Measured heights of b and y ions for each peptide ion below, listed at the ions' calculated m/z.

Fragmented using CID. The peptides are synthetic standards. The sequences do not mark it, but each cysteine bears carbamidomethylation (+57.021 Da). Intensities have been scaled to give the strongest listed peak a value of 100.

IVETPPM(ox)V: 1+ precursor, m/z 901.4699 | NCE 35
* 362.174 -> 9 [y3]
* 459.227 -> 100 [y4]
* 540.303 -> 1 [b5]
* 560.275 -> 32 [y5]
* 689.317 -> 3 [y6]
* 784.391 -> 5 [b7]

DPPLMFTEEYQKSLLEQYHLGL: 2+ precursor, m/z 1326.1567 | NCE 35
* 423.224 -> 3 [b4]
* 439.266 -> 15 [y4]
* 554.264 -> 6 [b5]
* 602.330 -> 14 [y5]
* 701.333 -> 12 [b6]
* 714.896 -> 3 [y12^2]
* 730.388 -> 18 [y6]
* 802.380 -> 9 [b7]
* 859.431 -> 29 [y7]
* 860.949 -> 12 [y14^2]
* 896.945 -> 2 [b15^2]
* 931.423 -> 15 [b8]
* 972.515 -> 25 [y8]
* 1025.495 -> 3 [b17^2]
* 1049.528 -> 9 [y17^2]
* 1060.466 -> 25 [b9]
* 1085.599 -> 15 [y9]
* 1107.027 -> 5 [b18^2]
* 1115.048 -> 5 [y18^2]
* 1171.590 -> 3 [y19^2]
* 1172.631 -> 49 [y10]
* 1175.557 -> 100 [b19^2]
* 1220.117 -> 65 [y20^2]
* 1223.529 -> 58 [b10]
* 1232.099 -> 100 [b20^2]
* 1260.609 -> 48 [b21^2]
* 1300.726 -> 22 [y11]
* 1351.588 -> 22 [b11]
* 1428.785 -> 11 [y12]
* 1479.682 -> 8 [b12]
* 1566.714 -> 8 [b13]
* 1591.848 -> 20 [y13]
* 1679.799 -> 12 [b14]
* 1720.891 -> 15 [y14]
* 1792.883 -> 17 [b15]
* 1849.933 -> 6 [y15]
* 1921.925 -> 14 [b16]
* 1950.981 -> 11 [y16]

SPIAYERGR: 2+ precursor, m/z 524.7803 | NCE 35
* 175.119 -> 11 [y1]
* 185.092 -> 14 [b2]
* 232.140 -> 31 [y2]
* 298.176 -> 29 [b3]
* 340.677 -> 23 [y5^2]
* 369.213 -> 35 [b4]
* 376.196 -> 35 [y6^2]
* 388.242 -> 100 [y3]
* 409.214 -> 4 [b7^2]
* 432.738 -> 58 [y7^2]
* 437.725 -> 6 [b8^2]
* 481.264 -> 62 [y8^2]
* 517.284 -> 23 [y4]
* 532.277 -> 10 [b5]
* 661.319 -> 40 [b6]
* 680.347 -> 33 [y5]
* 751.385 -> 58 [y6]
* 817.420 -> 13 [b7]
* 864.469 -> 11 [y7]
* 874.442 -> 18 [b8]

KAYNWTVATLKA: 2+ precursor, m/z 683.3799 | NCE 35
* 200.139 -> 6 [b2]
* 218.150 -> 11 [y2]
* 331.234 -> 7 [y3]
* 363.203 -> 11 [b3]
* 382.690 -> 1 [b6^2]
* 432.282 -> 18 [y4]
* 445.261 -> 2 [y8^2]
* 467.743 -> 2 [b8^2]
* 477.246 -> 5 [b4]
* 502.282 -> 2 [y9^2]
* 503.319 -> 26 [y5]
* 518.267 -> 5 [b9^2]
* 574.809 -> 7 [b10^2]
* 583.814 -> 6 [y10^2]
* 602.387 -> 21 [y6]
* 619.332 -> 8 [y11^2]
* 638.856 -> 55 [b11^2]
* 663.325 -> 19 [b5]
* 703.435 -> 36 [y7]
* 764.373 -> 7 [b6]
* 863.441 -> 24 [b7]
* 889.514 -> 31 [y8]
* 934.478 -> 22 [b8]
* 1003.557 -> 44 [y9]
* 1035.526 -> 26 [b9]
* 1148.610 -> 80 [b10]
* 1166.620 -> 100 [y10]

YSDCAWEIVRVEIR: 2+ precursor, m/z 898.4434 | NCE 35
* 288.203 -> 23 [y2]
* 417.246 -> 2 [y3]
* 442.787 -> 2 [y7^2]
* 516.314 -> 6 [y4]
* 597.197 -> 3 [b5]
* 600.348 -> 2 [y9^2]
* 635.867 -> 3 [y10^2]
* 672.415 -> 2 [y5]
* 715.882 -> 100 [y11^2]
* 754.846 -> 10 [b12^2]
* 771.484 -> 2 [y6]
* 773.396 -> 11 [y12^2]
* 783.277 -> 2 [b6]
* 811.388 -> 1 [b13^2]
* 816.912 -> 3 [y13^2]
* 884.568 -> 7 [y7]
* 912.319 -> 2 [b7]
* 1013.610 -> 2 [y8]
* 1025.403 -> 2 [b8]
* 1124.472 -> 1 [b9]
* 1199.690 -> 2 [y9]
* 1280.573 -> 4 [b10]
* 1379.641 -> 2 [b11]
* 1508.684 -> 46 [b12]
* 1621.768 -> 8 [b13]

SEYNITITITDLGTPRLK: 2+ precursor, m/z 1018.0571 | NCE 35
* 380.145 -> 3 [b3]
* 494.188 -> 6 [b4]
* 500.793 -> 2 [y9^2]
* 513.351 -> 19 [y4]
* 557.335 -> 3 [y10^2]
* 607.272 -> 12 [b5]
* 614.398 -> 9 [y5]
* 664.401 -> 3 [y12^2]
* 671.420 -> 21 [y6]
* 708.320 -> 7 [b6]
* 714.925 -> 8 [y13^2]
* 771.467 -> 4 [y14^2]
* 784.504 -> 62 [y7]
* 821.404 -> 9 [b7]
* 828.488 -> 11 [y15^2]
* 888.462 -> 4 [b16^2]
* 899.531 -> 24 [y8]
* 910.020 -> 33 [y16^2]
* 922.452 -> 8 [b8]
* 945.004 -> 6 [b17^2]
* 974.541 -> 12 [y17^2]
* 1000.579 -> 85 [y9]
* 1035.536 -> 5 [b9]
* 1113.663 -> 22 [y10]
* 1136.583 -> 6 [b10]
* 1214.710 -> 100 [y11]
* 1251.610 -> 9 [b11]
* 1327.794 -> 28 [y12]
* 1364.694 -> 5 [b12]
* 1421.716 -> 3 [b13]
* 1428.842 -> 62 [y13]
* 1522.764 -> 4 [b14]
* 1541.926 -> 7 [y14]
* 1655.969 -> 3 [y15]
* 1775.917 -> 3 [b16]
* 1889.001 -> 5 [b17]